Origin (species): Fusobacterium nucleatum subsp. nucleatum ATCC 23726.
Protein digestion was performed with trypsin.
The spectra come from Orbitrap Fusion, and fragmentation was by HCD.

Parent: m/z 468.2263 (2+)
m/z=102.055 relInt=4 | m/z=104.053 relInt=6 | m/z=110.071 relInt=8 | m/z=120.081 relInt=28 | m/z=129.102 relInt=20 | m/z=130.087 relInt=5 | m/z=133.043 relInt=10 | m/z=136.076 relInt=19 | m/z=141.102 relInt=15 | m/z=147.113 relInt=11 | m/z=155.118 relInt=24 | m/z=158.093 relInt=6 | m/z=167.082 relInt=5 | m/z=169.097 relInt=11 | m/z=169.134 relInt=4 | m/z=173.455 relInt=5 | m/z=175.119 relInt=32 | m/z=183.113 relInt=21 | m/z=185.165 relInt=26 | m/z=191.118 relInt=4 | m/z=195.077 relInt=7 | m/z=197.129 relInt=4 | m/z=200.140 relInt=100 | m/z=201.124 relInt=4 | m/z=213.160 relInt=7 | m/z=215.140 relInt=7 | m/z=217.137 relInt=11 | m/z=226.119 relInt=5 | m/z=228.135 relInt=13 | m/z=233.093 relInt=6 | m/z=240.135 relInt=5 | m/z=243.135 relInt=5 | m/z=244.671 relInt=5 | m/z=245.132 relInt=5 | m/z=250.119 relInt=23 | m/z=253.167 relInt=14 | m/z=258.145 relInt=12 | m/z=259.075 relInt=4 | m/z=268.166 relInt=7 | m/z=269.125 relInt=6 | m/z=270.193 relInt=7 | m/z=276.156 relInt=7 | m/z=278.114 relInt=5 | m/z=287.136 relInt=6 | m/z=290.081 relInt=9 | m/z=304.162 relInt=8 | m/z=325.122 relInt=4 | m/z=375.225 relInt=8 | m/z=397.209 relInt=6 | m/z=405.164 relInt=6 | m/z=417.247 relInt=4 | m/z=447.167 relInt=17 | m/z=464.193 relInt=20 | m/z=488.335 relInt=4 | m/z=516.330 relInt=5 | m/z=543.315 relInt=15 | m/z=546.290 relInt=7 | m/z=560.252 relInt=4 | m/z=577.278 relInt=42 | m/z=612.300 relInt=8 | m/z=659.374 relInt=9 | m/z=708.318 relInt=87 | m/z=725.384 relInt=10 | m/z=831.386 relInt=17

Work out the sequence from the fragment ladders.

Precursor: m/z 468.2263; charge: 2+; neutral mass: 934.438 Da.

y ladder, starting at 19.018 for water plus a proton, read from the C-terminus:
y1 175.119: +156.101 = R
y2 304.162: +129.043 = E
y3 464.193: +160.031 = C(+57.02)
y4 577.278: +113.085 = L/I
y5 708.318: +131.040 = M
Delta mass, final y ion to intact peptide (MH+): 227.13 = a gap (could be A + R, or L/I + N, or Q + V, in either order)

That gives <227.13>MLC[Carbamidomethyl]ER; these steps do not settle the rest. Any L could be I.

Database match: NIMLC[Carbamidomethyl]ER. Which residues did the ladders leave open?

- NI: calculated 227.127, observed 227.13
Whole peptide: calculated 934.436 Da, measured 934.438.

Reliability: 99%
Matched peaks: E immonium (102.055) | M immonium (104.053) | C(cam) immonium (133.043) | y1-NH3 (158.093) | y1 (175.119) | a2 (200.140) | IM-CO internal (217.137) | b2 (228.135) | IM internal (245.132) | y2-NH3 (287.136) | C[Carbamidomethyl]E internal (290.081) | y2 (304.162) | MLC[Carbamidomethyl] internal (405.164) | y3-NH3 (447.167) | y3 (464.193) | y4-NH3 (560.252) | y4 (577.278) | y5 (708.318)